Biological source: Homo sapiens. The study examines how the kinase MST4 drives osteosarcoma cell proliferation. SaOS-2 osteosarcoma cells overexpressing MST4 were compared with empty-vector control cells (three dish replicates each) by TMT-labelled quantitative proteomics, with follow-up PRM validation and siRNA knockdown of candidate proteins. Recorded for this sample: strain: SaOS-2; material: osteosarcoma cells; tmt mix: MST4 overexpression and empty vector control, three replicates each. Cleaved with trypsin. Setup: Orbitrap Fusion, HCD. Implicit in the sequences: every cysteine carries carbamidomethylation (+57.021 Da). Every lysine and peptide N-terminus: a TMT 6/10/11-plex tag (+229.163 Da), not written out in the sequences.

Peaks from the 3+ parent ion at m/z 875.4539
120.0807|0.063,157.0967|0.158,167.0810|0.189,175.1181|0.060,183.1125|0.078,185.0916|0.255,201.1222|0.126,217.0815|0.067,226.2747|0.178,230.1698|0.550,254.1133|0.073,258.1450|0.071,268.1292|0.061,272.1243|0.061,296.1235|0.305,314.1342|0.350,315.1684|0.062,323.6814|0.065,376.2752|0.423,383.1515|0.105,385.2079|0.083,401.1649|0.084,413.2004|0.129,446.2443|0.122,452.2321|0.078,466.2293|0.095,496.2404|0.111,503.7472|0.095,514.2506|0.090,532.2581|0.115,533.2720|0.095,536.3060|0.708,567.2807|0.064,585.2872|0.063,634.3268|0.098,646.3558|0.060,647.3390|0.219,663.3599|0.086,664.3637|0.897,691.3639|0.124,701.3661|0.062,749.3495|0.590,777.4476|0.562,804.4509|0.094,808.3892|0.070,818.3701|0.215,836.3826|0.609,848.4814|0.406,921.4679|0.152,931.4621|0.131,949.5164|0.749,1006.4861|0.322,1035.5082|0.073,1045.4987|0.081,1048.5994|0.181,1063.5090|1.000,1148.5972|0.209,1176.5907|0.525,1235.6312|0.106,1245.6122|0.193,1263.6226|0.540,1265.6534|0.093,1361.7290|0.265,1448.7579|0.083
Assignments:
ion	m/z
y1 +K	376.2752
y2 +C	536.3060
y3 +Q	664.3637
y4 +I	777.4476
y5 +A	848.4814
y7 +VT	1048.5994
y10 +PSE	1361.7290
y11 +S	1448.7579
b2 +SE	446.2443
b3 +S	533.2720
b4 +T	634.3268
b5 +D	749.3495
b6 +S	836.3826
b8 +LG	1006.4861
b9 +G	1063.5090
b10 +L	1176.5907
b11 +S	1263.6226
y3-H2O	646.3558
y3-NH3	647.3390
b6-H2O	818.3701
b7-H2O	931.4621
b9-H2O	1045.4987
b11-H2O	1245.6122
a6	808.3892
a9	1035.5082
a10	1148.5972
a11	1235.6312
int(SP-CO)	157.0967
int(SP-H2O)	167.0810
int(SL-H2O)	183.1125
int(SP)	185.0916
int(SL)	201.1222
int(ES)	217.0815
int(SPS-H2O)	254.1133
int(SLG)	258.1450
int(SPS)	272.1243
int(PSE-H2O)	296.1235
int(PSE)	314.1342
int(SLGG)	315.1684
int(LSPS)	385.2079
int(SPSE)	401.1649
int(PSEV)	413.2004
int(PSEVT)	514.2506
int(PSEVTA)	585.2872
intact tag	230.1698
Ranked matches:
1. SESTDSLGGLSPSEVTAIQCK | 0.99
Modified residues: only the fixed ones | Calculated monoisotopic mass: 2623.3417 Da | Backbone bonds with an ion: 15 of 20 | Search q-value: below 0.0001 | From protein: Germinal-center associated nuclear protein (MCM3AP, O60318) | Residues: 420-440 | Precursor neutral mass: 2623.340 Da | Order not fixed by the main ion series: S1-E2, L7-G8, P12-E14, V15-T16